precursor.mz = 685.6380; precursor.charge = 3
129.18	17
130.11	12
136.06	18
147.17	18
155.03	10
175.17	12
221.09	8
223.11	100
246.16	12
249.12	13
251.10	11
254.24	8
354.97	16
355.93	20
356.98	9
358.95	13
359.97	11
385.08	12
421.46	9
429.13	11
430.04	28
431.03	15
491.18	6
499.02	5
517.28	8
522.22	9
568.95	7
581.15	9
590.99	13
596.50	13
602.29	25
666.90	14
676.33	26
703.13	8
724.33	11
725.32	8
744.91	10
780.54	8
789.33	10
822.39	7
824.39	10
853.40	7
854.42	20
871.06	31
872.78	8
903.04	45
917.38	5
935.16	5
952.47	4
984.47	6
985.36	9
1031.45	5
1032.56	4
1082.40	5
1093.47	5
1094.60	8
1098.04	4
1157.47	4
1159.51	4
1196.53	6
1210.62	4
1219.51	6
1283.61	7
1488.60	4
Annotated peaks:
- y1-H2O, 129.18
- Y immonium, 136.06
- y1, 147.17
- a2, 223.11
- y2, 246.16
- b2, 251.10
- y8++, 491.18
- y6, 724.33
- y7, 853.40
- y15++, 854.42
- y16++, 903.04
- y17++, 984.47
- y10, 1196.53
- y11, 1283.61
Rank 1: SYPGVMHSTNQEEM(+15.99)MAVK (55%); alternatively SYPGVMHSTNQEEMM(+15.99)AVK (40%)
Neutral mass: 2053.892 Da

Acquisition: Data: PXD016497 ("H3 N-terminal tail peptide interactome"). The sample was prepared from Xenopus laevis. Sample conditions: material: egg extract; extract: biotinylated H3.3 N-terminal tail peptide pull-down, streptavidin beads. Enzymatic digestion was performed using trypsin. The instrument was Orbitrap Fusion, and the fragmentation method was HCD. MS2 resolution: low (0.5 m/z tolerance).